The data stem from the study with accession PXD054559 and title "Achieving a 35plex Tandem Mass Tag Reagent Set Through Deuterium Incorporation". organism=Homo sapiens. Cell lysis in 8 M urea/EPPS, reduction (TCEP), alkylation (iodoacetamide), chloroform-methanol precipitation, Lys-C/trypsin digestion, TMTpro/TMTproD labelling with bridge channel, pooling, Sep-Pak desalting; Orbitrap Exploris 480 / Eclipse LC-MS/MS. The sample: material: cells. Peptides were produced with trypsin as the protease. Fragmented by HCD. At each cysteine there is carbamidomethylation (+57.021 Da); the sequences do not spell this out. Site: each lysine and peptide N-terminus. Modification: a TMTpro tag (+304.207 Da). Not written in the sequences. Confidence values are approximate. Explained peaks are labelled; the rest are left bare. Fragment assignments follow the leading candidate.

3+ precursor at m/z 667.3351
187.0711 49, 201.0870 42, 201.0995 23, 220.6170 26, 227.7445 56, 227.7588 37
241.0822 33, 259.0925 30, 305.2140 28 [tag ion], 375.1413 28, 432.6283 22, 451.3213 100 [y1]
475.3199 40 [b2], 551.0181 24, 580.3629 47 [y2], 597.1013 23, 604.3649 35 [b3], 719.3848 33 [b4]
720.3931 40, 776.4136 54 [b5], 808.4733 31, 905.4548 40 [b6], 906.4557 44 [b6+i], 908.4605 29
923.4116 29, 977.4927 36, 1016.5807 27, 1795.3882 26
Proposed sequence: GLEDGEAGEEEEK, 99%
Mods: only the fixed ones
Formula: C71[13C]14H136N16[15N]4O34
Theoretical neutral mass: 1998.9879 Da
Mass error: -2.2 ppm
Intensity explained: 41%
Bonds covered: 7 of 12
Organism: Homo sapiens
Observed mass: 1998.983 Da
Order taken from the database: G1-L2, A7-E11